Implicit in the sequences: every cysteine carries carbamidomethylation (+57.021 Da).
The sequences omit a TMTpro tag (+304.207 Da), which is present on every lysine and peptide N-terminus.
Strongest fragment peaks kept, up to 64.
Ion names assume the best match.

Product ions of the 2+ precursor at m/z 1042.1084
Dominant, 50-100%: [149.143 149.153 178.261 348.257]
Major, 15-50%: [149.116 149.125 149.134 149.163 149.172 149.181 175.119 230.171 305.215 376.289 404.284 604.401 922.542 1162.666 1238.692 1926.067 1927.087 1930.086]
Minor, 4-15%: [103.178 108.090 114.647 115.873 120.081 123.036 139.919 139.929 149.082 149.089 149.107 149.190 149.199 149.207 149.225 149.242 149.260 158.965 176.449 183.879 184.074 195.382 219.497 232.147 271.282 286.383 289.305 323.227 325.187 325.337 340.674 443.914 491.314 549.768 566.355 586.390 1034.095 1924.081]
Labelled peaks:
175.119: y1
922.542: y4
404.284: b1
491.314: b2
604.401: b3
586.390: b3-18
376.289: a1
305.215: whole tag
Putative peptide: VSILESLDKWER
Confidence: good
Modifications: only the fixed ones | Chemical formula: C82[13C]14H157N19[15N]4O27 | Precursor mass error: +2.5 ppm | Matched intensity: 15% | Bond coverage: 5 of 11 | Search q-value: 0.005 | Residues the ladder does not order: L4-D8, K9-E11

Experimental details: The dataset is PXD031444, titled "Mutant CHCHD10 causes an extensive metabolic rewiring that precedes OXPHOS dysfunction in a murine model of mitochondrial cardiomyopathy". The biological material was derived from Mus musculus. Sample details: material: heart. The protein sample was treated with trypsin for digestion. These are HCD spectra acquired on Orbitrap Fusion Lumos.